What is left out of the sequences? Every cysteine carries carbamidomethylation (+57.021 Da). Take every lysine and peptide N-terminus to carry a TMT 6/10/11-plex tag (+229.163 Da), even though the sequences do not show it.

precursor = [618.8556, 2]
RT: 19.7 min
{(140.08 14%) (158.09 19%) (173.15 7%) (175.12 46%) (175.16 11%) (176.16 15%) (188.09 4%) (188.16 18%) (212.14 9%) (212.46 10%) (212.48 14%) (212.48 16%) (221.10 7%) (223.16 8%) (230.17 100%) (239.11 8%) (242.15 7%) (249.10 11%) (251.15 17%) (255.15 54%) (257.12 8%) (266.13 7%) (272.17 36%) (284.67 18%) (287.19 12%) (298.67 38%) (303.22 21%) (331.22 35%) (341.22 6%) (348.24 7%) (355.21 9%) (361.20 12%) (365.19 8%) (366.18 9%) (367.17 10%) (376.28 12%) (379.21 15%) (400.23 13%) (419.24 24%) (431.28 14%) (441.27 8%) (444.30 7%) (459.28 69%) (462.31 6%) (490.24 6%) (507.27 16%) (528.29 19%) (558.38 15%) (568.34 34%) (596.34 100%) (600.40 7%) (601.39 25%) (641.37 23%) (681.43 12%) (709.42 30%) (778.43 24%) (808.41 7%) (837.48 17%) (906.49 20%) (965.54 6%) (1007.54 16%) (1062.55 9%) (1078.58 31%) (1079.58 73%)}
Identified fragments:
y1 175.12
y2 272.17
y3 400.23
y4 528.29
y5 641.37
y6 778.43
y7 906.49
b1 331.22
b2 459.28
b3 596.34
b4 709.42
b4^2 355.21
b5 837.48
b5^2 419.24
b6 965.54
y1-NH3 158.09
y2-NH3 255.15
b2-H2O 441.27
a1 303.22
a2 431.28
a3 568.34
a4 681.43
HI-CO internal 223.16
IQ internal 242.15
HI internal 251.15
QQ internal 257.12
QH internal 266.13
QHI internal 379.21
QHIQ internal 507.27
intact tag 230.17
Ranking:
#1 TQHIQQPR	confident, 99%
Error: +2.3 ppm | Intensity explained: 63% | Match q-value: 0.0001 | Protein: Death-associated protein 1 (Dap, Q91XC8) | Protein's organism: Mus musculus | Residues whose order the peaks leave open: none

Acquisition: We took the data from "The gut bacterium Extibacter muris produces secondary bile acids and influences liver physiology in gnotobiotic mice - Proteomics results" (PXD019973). The sample derives from Mus musculus. The sample: material: liver. The protease here was trypsin. For these measurements the instrument was Q Exactive HF.